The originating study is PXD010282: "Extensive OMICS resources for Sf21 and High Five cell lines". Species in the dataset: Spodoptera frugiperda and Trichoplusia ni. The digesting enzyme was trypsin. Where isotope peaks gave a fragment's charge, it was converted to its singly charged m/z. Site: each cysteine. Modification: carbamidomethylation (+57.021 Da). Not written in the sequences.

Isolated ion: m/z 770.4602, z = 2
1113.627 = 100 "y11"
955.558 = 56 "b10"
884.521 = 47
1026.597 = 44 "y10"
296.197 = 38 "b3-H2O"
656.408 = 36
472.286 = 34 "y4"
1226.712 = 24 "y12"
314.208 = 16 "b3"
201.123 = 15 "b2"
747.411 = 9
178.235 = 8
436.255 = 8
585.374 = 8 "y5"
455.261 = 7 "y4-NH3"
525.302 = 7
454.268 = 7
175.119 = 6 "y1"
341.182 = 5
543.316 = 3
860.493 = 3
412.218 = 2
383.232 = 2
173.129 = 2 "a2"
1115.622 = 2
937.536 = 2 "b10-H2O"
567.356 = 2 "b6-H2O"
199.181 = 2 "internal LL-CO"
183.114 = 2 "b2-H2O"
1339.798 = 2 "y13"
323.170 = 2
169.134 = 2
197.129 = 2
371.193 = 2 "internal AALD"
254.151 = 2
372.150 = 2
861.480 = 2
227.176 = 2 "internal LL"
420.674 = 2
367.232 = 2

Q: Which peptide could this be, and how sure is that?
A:
* LSLLSAALDALPSLR (prob. 0.99)

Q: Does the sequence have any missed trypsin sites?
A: It has none.

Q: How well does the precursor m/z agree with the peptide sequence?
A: The m/z calculates to 770.4589, so the error is +1.7 ppm.

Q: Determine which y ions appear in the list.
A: y1, y4, y5, y10, y11, y12 and y13.

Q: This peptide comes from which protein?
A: Protein purity of essence isoform X1 (LOC118262946, A0A9R0DUV4, Spodoptera frugiperda), residues 3007 to 3021; the same sequence is also encoded elsewhere (other genes: 3).